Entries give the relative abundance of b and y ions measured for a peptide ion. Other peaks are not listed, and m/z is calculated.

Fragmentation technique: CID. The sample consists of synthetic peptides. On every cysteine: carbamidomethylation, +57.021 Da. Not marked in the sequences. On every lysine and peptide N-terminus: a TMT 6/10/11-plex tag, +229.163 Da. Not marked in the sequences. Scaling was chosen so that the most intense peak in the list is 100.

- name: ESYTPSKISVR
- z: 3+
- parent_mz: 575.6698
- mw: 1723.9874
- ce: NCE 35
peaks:
175.119(16) (y1)
274.187(2) (y2)
359.213(16) (b1)
361.219(5) (y3)
416.284(5) (y5++)
446.245(11) (b2)
474.303(9) (y4)
508.327(41) (y7++)
558.851(18) (y8++)
609.308(23) (b3)
626.353(61) (b7++)
640.382(14) (y9++)
682.895(50) (b8++)
683.898(70) (y10++)
710.356(34) (b4)
726.411(100) (b9++)
775.945(73) (b10++)
918.593(2) (y6)
1015.646(11) (y7)

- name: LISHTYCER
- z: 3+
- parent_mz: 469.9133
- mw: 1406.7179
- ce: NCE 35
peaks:
175.119(7) (y1)
304.162(2) (y2)
340.718(27) (b4++)
343.254(2) (b1)
364.655(7) (y5++)
391.242(44) (b5++)
433.185(9) (y6++)
456.338(11) (b2)
543.370(31) (b3)
552.789(4) (b7++)
617.310(13) (b8++)
627.255(29) (y4)
680.429(5) (b4)
728.303(36) (y5)
781.477(100) (b5)

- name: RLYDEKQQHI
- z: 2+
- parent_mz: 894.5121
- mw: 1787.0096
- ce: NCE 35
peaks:
269.161(2) (y2)
386.271(4) (b1)
499.355(1) (b2)
632.377(3) (b6++)
662.419(5) (b3)
696.406(9) (b7++)
701.880(1) (y9++)
760.435(34) (b8++)
777.446(100) (b4)
828.965(78) (b9++)
882.536(14) (y5)
906.488(5) (b5)
1011.578(75) (y6)
1126.605(4) (y7)
1263.746(1) (b6)
1289.669(4) (y8)
1391.805(2) (b7)
1402.753(6) (y9)
1519.863(4) (b8)

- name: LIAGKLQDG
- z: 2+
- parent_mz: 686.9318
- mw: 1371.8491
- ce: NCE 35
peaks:
343.254(16) (b1)
456.338(14) (b2)
459.266(18) (y7++)
471.331(13) (b5++)
527.375(16) (b3)
584.397(2) (b4)
591.902(30) (b7++)
649.416(100) (b8++)
789.467(2) (y5)
846.488(13) (y6)
917.525(20) (y7)
941.655(1) (b5)
1030.609(18) (y8)
1054.739(1) (b6)

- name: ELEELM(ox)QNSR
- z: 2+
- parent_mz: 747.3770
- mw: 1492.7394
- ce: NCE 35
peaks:
359.213(50) (b1)
601.339(50) (b3)
730.382(100) (b4)
843.466(50) (b5)

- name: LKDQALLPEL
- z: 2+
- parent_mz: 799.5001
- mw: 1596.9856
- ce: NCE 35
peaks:
358.197(12) (y3)
471.281(3) (y4)
507.821(7) (b5++)
564.363(29) (b6++)
620.905(100) (b7++)
669.431(3) (b8++)
733.953(19) (b9++)
783.461(2) (y7)
815.539(8) (b3)
1014.635(2) (b5)
1127.719(7) (b6)
1240.803(31) (b7)

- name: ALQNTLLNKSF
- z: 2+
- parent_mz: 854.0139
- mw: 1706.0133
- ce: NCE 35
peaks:
301.207(20) (b1)
414.291(28) (b2)
542.350(32) (b3)
610.376(22) (y3)
656.393(27) (b4)
724.419(51) (y4)
727.958(100) (b9++)
757.441(54) (b5)
771.474(89) (b10++)
837.503(51) (y5)
870.525(33) (b6)
950.587(29) (y6)
983.609(35) (b7)
1051.635(27) (y7)
1097.652(19) (b8)
1165.678(37) (y8)
1293.736(27) (y9)
1406.820(26) (y10)

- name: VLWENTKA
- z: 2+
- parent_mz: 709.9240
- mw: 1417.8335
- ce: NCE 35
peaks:
329.239(56) (b1)
331.705(2) (y4++)
442.323(56) (b2)
447.313(12) (y2)
489.266(1) (y6++)
545.808(2) (y7++)
548.361(14) (y3)
628.402(33) (b3)
662.403(49) (y4)
665.400(100) (b7++)
757.445(39) (b4)
791.446(50) (y5)
871.488(11) (b5)
972.535(8) (b6)
977.525(81) (y6)
1090.609(94) (y7)

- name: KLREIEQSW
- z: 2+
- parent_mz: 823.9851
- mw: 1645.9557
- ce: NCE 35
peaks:
292.129(3) (y2)
420.188(3) (y3)
493.332(23) (b4++)
549.874(15) (b5++)
587.428(17) (b1)
614.395(100) (b6++)
662.314(2) (y5)
678.424(67) (b7++)
700.512(12) (b2)
721.940(42) (b8++)
791.357(39) (y6)
856.613(6) (b3)
947.458(8) (y7)
985.656(5) (b4)
1060.542(15) (y8)
1098.740(5) (b5)
1227.782(11) (b6)
1355.841(5) (b7)

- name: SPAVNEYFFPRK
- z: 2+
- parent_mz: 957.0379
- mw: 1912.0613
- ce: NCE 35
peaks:
317.202(24) (b1)
376.276(62) (y1)
414.255(2) (b2)
485.292(20) (b3)
532.377(3) (y2)
543.819(8) (y6++)
584.361(21) (b4)
608.340(3) (y7++)
629.430(29) (y3)
665.361(5) (y8++)
698.403(32) (b5)
769.404(12) (b11++)
776.498(21) (y4)
798.940(100) (y11++)
827.446(42) (b6)
923.566(39) (y5)
990.509(15) (b7)
1086.630(48) (y6)
1137.578(20) (b8)
1215.672(18) (y7)
1284.646(30) (b9)
1329.715(44) (y8)
1428.784(8) (y9)
1499.821(2) (y10)
1537.800(18) (b11)
1596.874(47) (y11)

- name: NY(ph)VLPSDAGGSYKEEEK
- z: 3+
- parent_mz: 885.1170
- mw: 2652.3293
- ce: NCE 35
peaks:
317.684(1) (y3++)
344.213(4) (b1)
376.276(11) (y1)
505.318(6) (y2)
560.834(3) (y5++)
587.243(7) (b2)
634.361(7) (y3)
642.366(7) (y6++)
685.882(4) (y7++)
686.311(16) (b3)
714.393(6) (y8++)
742.904(7) (y9++)
763.404(8) (y4)
778.422(100) (y10++)
799.395(33) (b4)
835.935(48) (y11++)
879.452(2) (y12++)
896.448(2) (b5)
927.978(56) (y13++)
945.974(3) (b13++)
983.480(1) (b6)
984.520(16) (y14++)
1010.495(6) (b14++)
1034.054(6) (y15++)
1075.016(5) (b15++)
1098.507(30) (b7)
1120.661(4) (y5)
1139.538(11) (b16++)
1155.569(5) (y16++)
1169.544(4) (b8)
1226.566(3) (b9)
1283.725(3) (y6)
1555.837(1) (y10)

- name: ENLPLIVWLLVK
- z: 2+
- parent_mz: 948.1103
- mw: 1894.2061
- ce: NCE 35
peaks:
359.213(12) (b1)
376.276(40) (y1)
473.256(44) (b2)
475.344(23) (y2)
550.376(2) (y7++)
586.340(52) (b3)
588.428(27) (y3)
655.444(4) (y9++)
683.393(4) (b4)
701.512(23) (y4)
769.008(7) (y11++)
796.477(19) (b5)
887.592(48) (y5)
909.561(40) (b6)
986.660(31) (y6)
1008.629(44) (b7)
1099.744(11) (y7)
1194.708(13) (b8)
1212.828(4) (y8)
1307.792(17) (b9)
1309.881(100) (y9)
1420.877(13) (b10)
1422.965(10) (y10)
1519.945(14) (b11)
1537.008(13) (y11)

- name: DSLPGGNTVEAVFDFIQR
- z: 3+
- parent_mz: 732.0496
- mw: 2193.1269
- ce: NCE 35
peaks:
303.178(20) (y2)
345.197(2) (b1)
416.262(25) (y3)
432.229(2) (b2)
462.751(3) (y7++)
498.269(4) (y8++)
545.313(62) (b3)
562.790(5) (y9++)
563.330(36) (y4)
612.325(8) (y10++)
642.366(10) (b4)
662.848(7) (y11++)
678.357(47) (y5)
699.387(13) (b5)
719.870(37) (y12++)
756.409(5) (b6)
776.891(2) (y14++)
825.425(100) (y6)
870.452(7) (b7)
881.960(4) (y16++)
924.494(29) (y7)
925.476(15) (y17++)
971.500(12) (b8)
995.531(18) (y8)
1070.568(13) (b9)
1124.573(34) (y9)
1199.611(7) (b10)
1223.642(2) (y10)
1270.648(4) (b11)
1369.716(3) (b12)

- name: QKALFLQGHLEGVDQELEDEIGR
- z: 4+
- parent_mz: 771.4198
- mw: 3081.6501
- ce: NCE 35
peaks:
232.140(2) (y2)
345.224(5) (y3)
358.229(2) (b1)
393.766(4) (b3++)
450.308(7) (b4++)
474.267(12) (y4)
480.735(2) (y8++)
494.638(43) (b9+++)
523.842(13) (b5++)
532.333(24) (b10+++)
544.765(2) (y9++)
575.347(74) (b11+++)
580.384(8) (b6++)
589.294(22) (y5)
594.354(84) (b12+++)
599.287(1) (y16+++)
602.278(1) (y10++)
627.377(41) (b13+++)
651.812(3) (y11++)
665.719(100) (b14+++)
672.924(26) (b8++)
679.668(2) (y18+++)
680.323(2) (y12++)
708.405(28) (b15+++)
715.487(9) (b2)
718.337(34) (y6)
728.690(7) (y19+++)
741.453(32) (b9++)
744.844(14) (y13++)
786.524(1) (b3)
789.114(29) (b17+++)
797.995(6) (b10++)
801.386(5) (y14++)
831.421(26) (y7)
832.128(33) (b18+++)
862.517(13) (b11++)
870.471(33) (b19+++)
891.027(4) (b12++)
898.427(2) (y16++)
899.608(2) (b4)
909.150(2) (y22+++)
913.485(14) (b20+++)
940.562(12) (b13++)
951.180(6) (b21+++)
960.463(15) (y8)
962.456(3) (y17++)
970.187(7) (b22+++)
998.075(13) (b14++)
1018.998(1) (y18++)
1046.676(1) (b5)
1062.104(5) (b15++)
1088.522(15) (y9)
1092.532(2) (y19++)
1126.626(8) (b16++)
1183.168(2) (b17++)
1184.593(2) (y21++)
1203.549(20) (y10)
1302.617(3) (y11)
1305.202(1) (b19++)
1344.840(1) (b8)
1359.639(14) (y12)
1369.724(1) (b20++)
1488.681(8) (y13)
1601.765(2) (y14)